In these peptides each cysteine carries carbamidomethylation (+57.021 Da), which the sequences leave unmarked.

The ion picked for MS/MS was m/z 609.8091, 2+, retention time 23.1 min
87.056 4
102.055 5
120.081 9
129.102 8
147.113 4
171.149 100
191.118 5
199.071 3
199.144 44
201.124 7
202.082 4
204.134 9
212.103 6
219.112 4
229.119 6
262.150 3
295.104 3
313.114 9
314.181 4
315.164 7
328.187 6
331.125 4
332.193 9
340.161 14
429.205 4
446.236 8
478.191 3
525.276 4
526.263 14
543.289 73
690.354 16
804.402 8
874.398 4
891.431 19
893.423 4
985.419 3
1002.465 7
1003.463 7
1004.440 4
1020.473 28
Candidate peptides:
- VVESNFPNQGK - 99%
Modifications: none; Molecular formula: C53H83N15O18; Mass error: -0.3 ppm; Share of listed intensity explained: 93%; Cleavages seen: 9 of 10; Protein: Isoform 2 of Carbonic anhydrase 6 (CA6, P23280-2); Protein's organism: Homo sapiens; Stretches of unproven order: none
Ion assignments:
87.056 4 immonium N
102.055 5 immonium E
120.081 9 immonium F
129.102 8 y1-H2O
147.113 4 y1
171.149 100 a2
191.118 5 ?
199.071 3 ?
199.144 44 b2
201.124 7 internal-VE-CO
202.082 4 internal-SN
204.134 9 y2
212.103 6 internal-PN
219.112 4 ?
229.119 6 internal-VE
262.150 3 ?
295.104 3 ?
313.114 9 internal-ESN-H2O
314.181 4 y3-H2O
315.164 7 y3-NH3
328.187 6 b3
331.125 4 internal-ESN
332.193 9 y3
340.161 14 internal-PNQ
429.205 4 y4-NH3
446.236 8 y4
478.191 3 internal-ESNF
525.276 4 ?
526.263 14 y5-NH3
543.289 73 y5
690.354 16 y6
804.402 8 y7
874.398 4 y8-NH3
891.431 19 y8
893.423 4 ?
985.419 3 ?
1002.465 7 y9-H2O
1003.463 7 y9-H2O 13C
1004.440 4 ?
1020.473 28 y9

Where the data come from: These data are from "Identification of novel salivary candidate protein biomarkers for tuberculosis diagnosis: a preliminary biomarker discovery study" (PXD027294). The sample was taken from Homo sapiens. Experimental condition: material: saliva. The digesting enzyme was trypsin. The fragmentation method was HCD, and the measurements were made on Q Exactive.